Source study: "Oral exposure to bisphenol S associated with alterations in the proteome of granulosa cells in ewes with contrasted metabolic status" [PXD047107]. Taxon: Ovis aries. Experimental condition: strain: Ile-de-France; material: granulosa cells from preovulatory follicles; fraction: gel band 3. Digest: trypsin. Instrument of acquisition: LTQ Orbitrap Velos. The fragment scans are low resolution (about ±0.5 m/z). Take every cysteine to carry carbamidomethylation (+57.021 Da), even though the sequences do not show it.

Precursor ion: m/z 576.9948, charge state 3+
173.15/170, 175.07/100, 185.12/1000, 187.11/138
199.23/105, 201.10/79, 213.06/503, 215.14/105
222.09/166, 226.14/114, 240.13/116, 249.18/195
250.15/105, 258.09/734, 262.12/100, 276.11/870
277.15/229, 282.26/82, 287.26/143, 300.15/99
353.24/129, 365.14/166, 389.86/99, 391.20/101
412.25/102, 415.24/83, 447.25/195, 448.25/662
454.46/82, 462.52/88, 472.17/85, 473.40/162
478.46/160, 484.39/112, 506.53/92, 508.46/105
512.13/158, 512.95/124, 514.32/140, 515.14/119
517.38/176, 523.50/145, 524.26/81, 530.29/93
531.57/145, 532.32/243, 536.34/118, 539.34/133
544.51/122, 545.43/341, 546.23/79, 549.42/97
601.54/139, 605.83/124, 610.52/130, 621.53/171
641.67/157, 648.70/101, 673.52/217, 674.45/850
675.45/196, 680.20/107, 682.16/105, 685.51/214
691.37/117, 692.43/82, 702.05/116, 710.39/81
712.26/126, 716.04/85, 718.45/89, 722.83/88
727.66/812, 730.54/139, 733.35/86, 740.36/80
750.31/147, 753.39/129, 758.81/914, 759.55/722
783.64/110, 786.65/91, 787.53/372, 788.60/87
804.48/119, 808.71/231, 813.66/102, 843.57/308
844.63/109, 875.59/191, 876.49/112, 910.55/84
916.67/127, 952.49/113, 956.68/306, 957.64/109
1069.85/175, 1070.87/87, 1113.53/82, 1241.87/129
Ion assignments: {"276.11": "y2 +EK", "391.20": "y3 +N(+0.98)", "448.25": "y4 +G", "674.45": "y6 +LI", "787.53": "y7 +L", "916.67": "y8 +E", "680.20": "y12 2+", "758.81": "y14 2+ +SA", "808.71": "y15 2+ +V", "213.06": "b2 +LV", "300.15": "b3 +S", "685.51": "b7", "813.66": "b8 +K", "472.17": "b9 2+ +E", "641.67": "b12 2+ +LLI", "727.66": "b14 2+ +GN(+0.98)", "282.26": "b3-H2O", "185.12": "a2", "675.45": "y6 13C", "788.60": "y7 13C"}
Proposed peptide: LVSAKGEKELLIGN(+0.98)EK
Certainty: confident, 99%
Modified residues: deamidation on N14
Elemental formula: C76H133N19O26
Calculated monoisotopic mass: 1727.9669 Da
Share of listed intensity explained: 39%
Backbone bonds with an ion: 11 of 15
Neutral mass: 1727.963 Da
Order not fixed by the main ion series: K5-E7, E15-K16